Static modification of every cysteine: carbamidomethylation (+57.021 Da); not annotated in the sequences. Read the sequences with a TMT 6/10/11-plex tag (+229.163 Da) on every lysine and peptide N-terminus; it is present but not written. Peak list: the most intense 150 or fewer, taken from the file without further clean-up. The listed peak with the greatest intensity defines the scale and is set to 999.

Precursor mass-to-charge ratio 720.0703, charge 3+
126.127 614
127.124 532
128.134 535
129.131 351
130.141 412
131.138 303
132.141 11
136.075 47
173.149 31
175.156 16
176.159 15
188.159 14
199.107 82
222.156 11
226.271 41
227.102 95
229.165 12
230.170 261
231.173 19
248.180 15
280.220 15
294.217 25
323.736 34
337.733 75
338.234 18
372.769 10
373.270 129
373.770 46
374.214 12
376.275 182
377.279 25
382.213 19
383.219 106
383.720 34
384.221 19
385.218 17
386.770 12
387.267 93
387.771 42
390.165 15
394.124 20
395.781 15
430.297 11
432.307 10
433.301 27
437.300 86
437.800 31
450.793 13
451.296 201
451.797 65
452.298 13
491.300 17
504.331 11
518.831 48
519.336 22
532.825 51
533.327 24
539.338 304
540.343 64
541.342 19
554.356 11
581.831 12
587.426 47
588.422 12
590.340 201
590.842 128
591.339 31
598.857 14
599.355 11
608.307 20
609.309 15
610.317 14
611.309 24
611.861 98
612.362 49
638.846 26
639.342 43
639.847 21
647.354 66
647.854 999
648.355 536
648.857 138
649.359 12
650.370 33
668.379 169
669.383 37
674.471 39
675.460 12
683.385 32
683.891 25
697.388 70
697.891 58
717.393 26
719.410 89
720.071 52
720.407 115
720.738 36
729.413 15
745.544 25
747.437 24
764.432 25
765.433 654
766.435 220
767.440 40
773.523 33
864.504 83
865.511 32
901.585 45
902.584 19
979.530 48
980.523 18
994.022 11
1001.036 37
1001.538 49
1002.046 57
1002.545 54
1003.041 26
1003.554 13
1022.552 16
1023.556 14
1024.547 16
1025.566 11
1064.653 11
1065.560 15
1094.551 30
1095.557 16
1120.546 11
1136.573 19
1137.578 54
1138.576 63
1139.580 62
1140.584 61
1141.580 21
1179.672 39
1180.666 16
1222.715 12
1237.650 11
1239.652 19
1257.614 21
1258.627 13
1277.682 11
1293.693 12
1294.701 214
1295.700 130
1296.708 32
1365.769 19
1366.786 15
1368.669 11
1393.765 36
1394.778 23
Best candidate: KSVQYDDVPEYK (prob. 99%)
Elemental formula: C90[13C]12H159N18[15N]3O29
Precursor error: -1.6 ppm
Explained intensity: 82%
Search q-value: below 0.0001
Species: Homo sapiens
Observed mass: 2157.189 Da
Order not fixed by the main ion series: none
Peak identities: 126.127: reporter ion | 127.124: reporter ion | 128.134: reporter ion | 129.131: reporter ion | 130.141: reporter ion | 131.138: reporter ion | 132.141: reporter ion iso1 | 136.075: Y immonium | 199.107: internal PE-28 | 227.102: internal PE | 230.170: tag ion | 231.173: tag ion iso1 | 294.217: b1(2+) | 337.733: b2(2+) | 338.234: b2(2+) iso1 | 374.214: y4-18(2+) | 376.275: y1 | 377.279: y1 iso1 | 383.219: y4(2+) | 383.720: y4(2+) iso1 | 384.221: y4(2+) iso2 | 387.267: b3(2+) | 387.771: b3(2+) iso1 | 390.165: internal PEY | 394.124: internal YDD | 451.296: b4(2+) | 451.797: b4(2+) iso1 | 452.298: b4(2+) iso2 | 532.825: b5(2+) | 533.327: b5(2+) iso1 | 539.338: y2 | 540.343: y2 iso1 | 541.342: y2 iso2 | 581.831: b6-17(2+) | 587.426: b1 | 590.340: b6(2+) | 590.842: b6(2+) iso1 | 591.339: b6(2+) iso2 | 638.846: b7-18(2+) | 639.342: b7-17(2+) | 639.847: b7-17(2+) iso1 | 647.854: b7(2+) | 648.355: b7(2+) iso1 | 648.857: b7(2+) iso2 | 649.359: b7(2+) iso3 | 650.370: y3-18 | 668.379: y3 | 669.383: y3 iso1 | 697.388: b8(2+) | 697.891: b8(2+) iso1 | 720.071: prec(3+) | 720.407: prec(3+) iso1 | 720.738: prec(3+) iso2 | 765.433: y4 | 766.435: y4 iso1 | 767.440: y4 iso2 | 773.523: b3 | 864.504: y5 | 865.511: y5 iso1 | 901.585: b4 | 902.584: b4 iso1 | 979.530: y6 | 1064.653: b5 | 1094.551: y7 | 1095.557: y7 iso1 | 1179.672: b6 | 1180.666: b6 iso1 | 1257.614: y8 | 1258.627: y8 iso1 | 1277.682: b7-17 | 1294.701: b7 | 1295.700: b7 iso1 | 1296.708: b7 iso2 | 1365.769: a8 | 1393.765: b8 | 1394.778: b8 iso1

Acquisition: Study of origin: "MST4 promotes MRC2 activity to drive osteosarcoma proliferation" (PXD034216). In terms of species, the sample is from Homo sapiens. Sample conditions: strain: SaOS-2; material: osteosarcoma cells; tmt mix: MST4 overexpression and empty vector control, three replicates each. Enzymatic digestion was performed using trypsin. Measured on Orbitrap Fusion (HCD).